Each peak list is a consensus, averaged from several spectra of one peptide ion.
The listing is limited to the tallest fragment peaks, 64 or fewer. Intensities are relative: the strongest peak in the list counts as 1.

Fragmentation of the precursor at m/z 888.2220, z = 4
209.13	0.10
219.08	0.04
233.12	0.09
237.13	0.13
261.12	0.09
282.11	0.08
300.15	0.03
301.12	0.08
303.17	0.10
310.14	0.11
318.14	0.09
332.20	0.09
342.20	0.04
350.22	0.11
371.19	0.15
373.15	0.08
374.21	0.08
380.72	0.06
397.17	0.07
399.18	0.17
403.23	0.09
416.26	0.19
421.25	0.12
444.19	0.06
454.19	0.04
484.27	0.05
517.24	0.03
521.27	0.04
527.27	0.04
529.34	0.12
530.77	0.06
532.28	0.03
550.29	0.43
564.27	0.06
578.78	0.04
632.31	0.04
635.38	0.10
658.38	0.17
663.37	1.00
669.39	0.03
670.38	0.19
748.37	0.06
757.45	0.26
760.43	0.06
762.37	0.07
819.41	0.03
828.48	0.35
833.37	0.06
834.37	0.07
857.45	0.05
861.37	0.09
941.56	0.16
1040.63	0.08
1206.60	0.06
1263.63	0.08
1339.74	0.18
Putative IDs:
* HVLAELPPDSFGPYIISMATAPSDVLAVELLQR (near certain)
PTMs: none
Chemical formula: C162H257N39O48S
Calculated mass: 3548.8589 Da
Explained intensity: 82%
Protein match: Phosphoenolpyruvate carboxylase 1 (PEP1, P04711)
Residues: 519-551
Order taken from the database: H1-V2, P8-F11, P13-Y14, I15-S17, M18-A21, P22-D24, Q32-R33
Peak identities:
209.13	0.10 a2
219.08	0.04 SM internal
233.12	0.09 PY-CO internal
237.13	0.13 b2
261.12	0.09 PY internal
282.11	0.08 ?
300.15	0.03 AVE internal
301.12	0.08 ?
303.17	0.10 y2
310.14	0.11 PPD internal
318.14	0.09 GPY internal
332.20	0.09 b6++
342.20	0.04 VEL internal
350.22	0.11 b3
371.19	0.15 ?
373.15	0.08 ?
374.21	0.08 PYI internal
380.72	0.06 b7++
397.17	0.07 PPDS internal
399.18	0.17 PSDV internal
403.23	0.09 ?
416.26	0.19 y3
421.25	0.12 b4
444.19	0.06 ?
454.19	0.04 ?
484.27	0.05 ELLQ internal
517.24	0.03 ?
521.27	0.04 b10-H2O++
527.27	0.04 ?
529.34	0.12 y4
530.77	0.06 ?
532.28	0.03 b5-H2O
550.29	0.43 b5
564.27	0.06 ?
578.78	0.04 ?
632.31	0.04 b12++
635.38	0.10 a6
658.38	0.17 y5
663.37	1.00 b6
669.39	0.03 ?
670.38	0.19 y12++
748.37	0.06 ?
757.45	0.26 y6
760.43	0.06 b7
762.37	0.07 b14++
819.41	0.03 ?
828.48	0.35 y7
833.37	0.06 ?
834.37	0.07 ?
857.45	0.05 y16++
861.37	0.09 ?
941.56	0.16 y8
1040.63	0.08 y9
1206.60	0.06 b11
1263.63	0.08 b12
1339.74	0.18 y12

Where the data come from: The sample was prepared from Zea mays. The spectra were recorded with CID fragmentation.